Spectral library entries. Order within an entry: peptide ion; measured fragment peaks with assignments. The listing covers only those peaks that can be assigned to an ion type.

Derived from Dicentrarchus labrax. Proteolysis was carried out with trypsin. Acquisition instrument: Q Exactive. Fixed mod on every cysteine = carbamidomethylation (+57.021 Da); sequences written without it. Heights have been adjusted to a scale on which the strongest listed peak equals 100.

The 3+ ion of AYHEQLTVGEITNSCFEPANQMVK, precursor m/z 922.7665
197.13, 5.20% "int(LT-H2O)"
202.08, 5.18% "int(NS)"
215.14, 6.45% "int(LT)"
216.10, 8.25% "int(TN)"
243.11, 5.40% "int(NQ)"
246.18, 18.12% "y2"
277.12, 5.69% "int(FE)"
280.11, 5.00% "int(CF-CO)"
283.14, 4.77% "int(PAN)"
303.13, 8.51% "int(TNS)"
308.11, 4.58% "int(CF)"
372.17, 10.78% "b3"
377.22, 7.56% "y3"
411.20, 9.83% "int(PANQ)"
501.21, 9.82% "b4"
505.28, 9.87% "y4"
542.24, 9.75% "int(PANQM)"
619.32, 7.97% "y5"
629.27, 16.54% "b5"
641.31, 6.52% "int(PANQMV)"
690.36, 7.15% "y6"
742.35, 22.63% "b6"
770.39, 6.08% "y7-NH3"
787.41, 100.00% "y7"
825.39, 18.59% "b7-H2O"
843.40, 15.81% "b7"
898.45, 10.02% "y8-H2O"
916.46, 23.21% "y8"
924.46, 27.71% "b8-H2O"
942.47, 18.96% "b8"
999.49, 11.98% "b9"
1063.52, 25.93% "y9"
1128.53, 46.39% "b10"
1223.56, 13.42% "y10"
1241.62, 15.58% "b11"
1310.59, 8.48% "y11"
1311.59, 10.00% "y11 isotope"
1424.63, 7.57% "y12"
1525.68, 6.77% "y13"
Reliability: 0.99